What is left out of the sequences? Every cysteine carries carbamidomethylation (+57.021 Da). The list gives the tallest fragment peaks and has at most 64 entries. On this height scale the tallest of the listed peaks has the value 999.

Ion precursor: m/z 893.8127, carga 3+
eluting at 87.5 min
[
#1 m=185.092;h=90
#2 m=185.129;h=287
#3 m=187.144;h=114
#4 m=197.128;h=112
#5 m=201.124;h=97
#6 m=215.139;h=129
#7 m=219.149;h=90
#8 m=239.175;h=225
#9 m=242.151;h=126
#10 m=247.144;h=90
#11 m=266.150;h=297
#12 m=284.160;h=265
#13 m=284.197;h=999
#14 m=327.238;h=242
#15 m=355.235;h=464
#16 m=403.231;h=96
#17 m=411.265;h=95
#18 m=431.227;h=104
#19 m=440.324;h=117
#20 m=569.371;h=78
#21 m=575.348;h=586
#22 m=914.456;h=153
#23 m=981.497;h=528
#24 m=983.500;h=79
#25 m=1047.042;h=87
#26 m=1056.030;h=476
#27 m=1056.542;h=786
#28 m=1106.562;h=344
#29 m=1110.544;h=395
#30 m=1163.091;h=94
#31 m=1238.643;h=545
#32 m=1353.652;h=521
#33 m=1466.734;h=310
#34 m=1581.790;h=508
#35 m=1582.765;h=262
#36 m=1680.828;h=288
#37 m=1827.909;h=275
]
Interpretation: GLLALTPSVFVDLDKESGFDSLLSR
Confidence: almost certain
Other possibilities: none close
Modified residues: none
Calculated mass: 2678.4167 Da
Cleavages seen: 13 of 24
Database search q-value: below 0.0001
Protein: STING ligand-binding domain-containing protein (DPMN_132243, A0A9D4FTH1)
Location: 125-149
Species: Dreissena polymorpha
Order not fixed by the main ion series: G1-L3, P7-V9, S17-D20, S21-R25
Labelled peaks:
* 284.197 = b3
* 575.348 = y5
* 1238.643 = y11
* 981.497 = y9
* 1353.652 = y12
* 1581.790 = y14
* 1056.030 = y19²⁺
* 355.235 = b4
* 1110.544 = y10
* 1106.562 = y20²⁺
* 1466.734 = y13
* 266.150 = internal PSV-H2O
* 1680.828 = y15
* 185.129 = internal LA
* 1827.909 = y16
* 284.160 = internal PSV
* 327.238 = a4
* 914.456 = y16²⁺
* 215.139 = internal LT
* 187.144 = internal LT-CO
* 197.128 = internal LT-H2O
* 431.227 = internal PSVF
* 201.124 = internal SL
* 1163.091 = y21²⁺
* 185.092 = internal PS
* 219.149 = internal VF-CO
* 247.144 = internal VF
* 1047.042 = y19-H2O²⁺
* 569.371 = b6

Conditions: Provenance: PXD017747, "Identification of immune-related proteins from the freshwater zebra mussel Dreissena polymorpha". This sample is of Dreissena polymorpha origin. Proteins were proteolysed with trypsin. The instrument used was Q Exactive HF.